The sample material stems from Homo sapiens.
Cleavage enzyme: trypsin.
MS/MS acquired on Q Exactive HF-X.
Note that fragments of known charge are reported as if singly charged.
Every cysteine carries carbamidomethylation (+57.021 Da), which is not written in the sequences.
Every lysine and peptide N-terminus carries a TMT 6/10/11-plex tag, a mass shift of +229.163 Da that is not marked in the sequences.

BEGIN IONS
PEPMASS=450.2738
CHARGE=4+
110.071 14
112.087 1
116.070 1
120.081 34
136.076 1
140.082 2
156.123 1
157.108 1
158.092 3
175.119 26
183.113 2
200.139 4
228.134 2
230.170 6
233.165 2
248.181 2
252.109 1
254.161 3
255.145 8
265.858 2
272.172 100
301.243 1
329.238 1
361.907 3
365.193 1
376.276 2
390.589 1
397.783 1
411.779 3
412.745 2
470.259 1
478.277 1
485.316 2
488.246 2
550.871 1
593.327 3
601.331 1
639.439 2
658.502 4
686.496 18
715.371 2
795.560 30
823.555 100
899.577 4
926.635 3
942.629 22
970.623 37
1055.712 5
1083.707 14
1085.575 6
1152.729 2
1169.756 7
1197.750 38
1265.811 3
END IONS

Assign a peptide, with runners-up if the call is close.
{"VKHFLNITDPR": "confident, 99%"}

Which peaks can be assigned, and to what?
y2 272.17
b3 823.56
b6 1197.75
b4 970.62
immonium F 120.08
a3 795.56
y1 175.12
a4 942.63
b2 686.50
b5 1083.71
immonium H 110.07
y2-NH3 255.15
a6 1169.76
whole tag 230.17
a5 1055.71
int. LN-CO 200.14
a2 658.50
y2-H2O 254.16
y1-NH3 158.09
b5³⁺ 361.91
y6 715.37
y4 488.25
int. LN 228.13
immonium R-NH3 112.09
b1 329.24
y1-H2O 157.11
a1 301.24
y5 601.33